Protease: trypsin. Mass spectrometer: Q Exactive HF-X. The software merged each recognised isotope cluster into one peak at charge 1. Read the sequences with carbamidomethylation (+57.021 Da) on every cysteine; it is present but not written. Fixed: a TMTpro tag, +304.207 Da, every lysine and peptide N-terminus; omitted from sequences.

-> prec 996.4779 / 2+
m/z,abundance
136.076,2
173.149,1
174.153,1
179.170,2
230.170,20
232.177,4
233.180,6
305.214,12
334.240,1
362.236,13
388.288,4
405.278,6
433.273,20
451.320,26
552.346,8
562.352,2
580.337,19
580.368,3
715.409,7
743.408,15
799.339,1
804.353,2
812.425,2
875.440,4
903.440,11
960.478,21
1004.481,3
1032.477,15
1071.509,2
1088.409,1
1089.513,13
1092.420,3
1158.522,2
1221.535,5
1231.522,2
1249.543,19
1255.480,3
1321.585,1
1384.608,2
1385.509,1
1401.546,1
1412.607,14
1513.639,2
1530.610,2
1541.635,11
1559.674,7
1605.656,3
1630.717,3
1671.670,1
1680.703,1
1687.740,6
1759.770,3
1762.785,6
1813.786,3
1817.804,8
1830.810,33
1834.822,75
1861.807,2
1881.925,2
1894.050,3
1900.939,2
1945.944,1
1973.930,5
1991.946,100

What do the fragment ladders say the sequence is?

The precursor ion at m/z 996.4779 carries charge 2+, so its neutral mass is 1990.941 Da.

y ladder, starting at 19.018 for water plus a proton, read from the C-terminus:
y1 451.320: +432.302 = K(+304.21)
y2 580.368: +129.048 = E
y? 960.478: +380.110 = a gap of unknown composition
y? 1559.674: +599.196 = a gap of unknown composition
y? 1630.717: +71.043 = A
From the last y ion up to MH+: 361.23 = G with the terminal +304.21

b ladder, starting at 1.007 for a proton, read from the N-terminus:
b1 362.236: +361.229 = G with the terminal +304.21
b2 433.273: +71.037 = A
b3 580.337: +147.064 = F
b4 743.408: +163.071 = Y
b5 903.440: +160.032 = C(+57.02)
b6 1032.477: +129.037 = E
b7 1089.513: +57.036 = G
b8 1249.543: +160.030 = C(+57.02)
b9 1412.607: +163.064 = Y
b10 1541.635: +129.028 = E
End of the b ladder to MH+ - H2O: 432.30 = K(+304.21)

We match the spectrum to GAFYCEGCYEK, calculated mass 1990.941 Da.

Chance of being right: 0.99
Fragment ions: 1991.946 (precursor) | 451.320 (y1) | 960.478 (y5) | 433.273 (b2) | 580.337 (b3) | 1249.543 (b8) | 1032.477 (b6) | 743.408 (b4) | 1412.607 (b9) | 1089.513 (b7) | 362.236 (b1) | 305.214 (intact tag) | 1541.635 (b10) | 903.440 (b5) | 552.346 (a3) | 715.409 (a4) | 1559.674 (y9) | 405.278 (a2) | 1221.535 (a8) | 875.440 (a5) | 1004.481 (a6) | 580.368 (y2) | 1630.717 (y10) | 1071.509 (b7-H2O) | 136.076 (imm. Y) | 562.352 (y2-H2O) | 1231.522 (b8-H2O) | 1513.639 (a10) | 334.240 (a1)